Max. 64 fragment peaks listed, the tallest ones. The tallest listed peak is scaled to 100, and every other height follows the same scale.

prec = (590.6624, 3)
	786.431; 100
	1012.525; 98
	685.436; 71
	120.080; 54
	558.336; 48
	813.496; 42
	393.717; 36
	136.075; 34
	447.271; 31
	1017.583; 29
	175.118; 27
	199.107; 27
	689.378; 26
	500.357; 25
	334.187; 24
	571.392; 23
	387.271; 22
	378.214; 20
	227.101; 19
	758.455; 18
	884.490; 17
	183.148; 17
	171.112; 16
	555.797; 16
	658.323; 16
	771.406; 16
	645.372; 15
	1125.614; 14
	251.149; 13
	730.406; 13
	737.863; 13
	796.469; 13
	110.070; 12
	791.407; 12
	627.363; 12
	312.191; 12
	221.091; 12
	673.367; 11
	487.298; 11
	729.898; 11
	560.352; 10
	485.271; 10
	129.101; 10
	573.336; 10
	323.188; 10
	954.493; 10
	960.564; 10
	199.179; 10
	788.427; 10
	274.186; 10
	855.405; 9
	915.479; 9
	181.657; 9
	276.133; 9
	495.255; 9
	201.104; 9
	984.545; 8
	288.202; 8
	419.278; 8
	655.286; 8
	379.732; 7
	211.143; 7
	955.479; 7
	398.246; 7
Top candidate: TPLPVHLPEPMAAQLR
Certainty: firm
Also possible: none close
Molecular formula: C80H132N22O21S; Calculated monoisotopic mass: 1768.9658 Da; Precursor mass error: -0.2 ppm; Matched intensity: 52%; Bond coverage: 11 of 15; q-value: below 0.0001; Protein match: Conserved alanine and glycine and valine rich protein (Rv2696c, I6XF31); Location: 208-223; Observed mass: 1768.965 Da; Residues whose order the peaks leave open: T1-P2, P4-H6, A13-Q14
Peak assignments:
y1: 175.118
y2: 288.202
y4: 487.298
y5: 558.336
y6: 689.378
y7: 786.431
y7++: 393.717
y8: 915.479
y9: 1012.525
y10: 1125.614
y13++: 729.898
b2: 199.107
b3: 312.191
b6: 645.372
b6++: 323.188
b7: 758.455
b7++: 379.732
b9: 984.545
b6-H2O: 627.363
a2: 171.112
int. PL-CO: 183.148
int. PL: 211.143
int. PE: 227.101
int. HL: 251.149
int. PVH: 334.187
int. LPVH: 447.271
int. PVHLPE: 673.367
H immonium: 110.070

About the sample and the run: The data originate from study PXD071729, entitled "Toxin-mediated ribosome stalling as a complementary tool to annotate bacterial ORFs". The analysed material came from Mycobacterium tuberculosis H37Rv. Peptides were generated by digestion with trypsin. Instrument: Orbitrap Eclipse.